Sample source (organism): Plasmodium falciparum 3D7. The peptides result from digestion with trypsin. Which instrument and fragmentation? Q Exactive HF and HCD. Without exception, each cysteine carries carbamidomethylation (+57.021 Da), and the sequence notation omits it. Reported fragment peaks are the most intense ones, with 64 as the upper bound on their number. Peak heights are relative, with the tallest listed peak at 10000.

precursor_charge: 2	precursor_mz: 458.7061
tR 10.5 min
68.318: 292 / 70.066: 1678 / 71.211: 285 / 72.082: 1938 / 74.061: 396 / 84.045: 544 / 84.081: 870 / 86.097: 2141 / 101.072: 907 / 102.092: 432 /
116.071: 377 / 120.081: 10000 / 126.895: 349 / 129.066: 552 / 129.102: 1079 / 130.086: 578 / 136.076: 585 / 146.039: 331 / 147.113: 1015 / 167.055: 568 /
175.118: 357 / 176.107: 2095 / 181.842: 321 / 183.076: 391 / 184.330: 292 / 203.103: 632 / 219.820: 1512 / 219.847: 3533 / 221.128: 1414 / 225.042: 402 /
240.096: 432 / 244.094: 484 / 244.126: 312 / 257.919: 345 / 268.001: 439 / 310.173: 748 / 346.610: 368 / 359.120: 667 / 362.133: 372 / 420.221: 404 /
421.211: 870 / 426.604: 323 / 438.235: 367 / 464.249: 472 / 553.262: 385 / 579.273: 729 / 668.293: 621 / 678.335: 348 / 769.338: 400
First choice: FTDDQYK
Assignment confidence: confident, 99%
Competing matches: none
Modifications: none
Error: +0.3 ppm
Bond coverage: 6 of 6
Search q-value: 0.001
Protein: Gamete antigen 27/25 (PF3D7_1302100, Q8IEU2)
Position in protein: 174-180
Taxon: Plasmodium falciparum
Fragment assignments:
120.081: imm(F)
221.128: a2
129.102: y1-H2O
147.113: y1
101.072: imm(Q)
84.081: imm(K-NH3)
421.211: y3-NH3
310.173: y2
359.120: int DDQ
668.293: y5
136.076: imm(Y)
130.086: y1-NH3
84.045: imm(Q-NH3)
420.221: y3-H2O
769.338: y6
74.061: imm(T)
553.262: y4
438.235: y3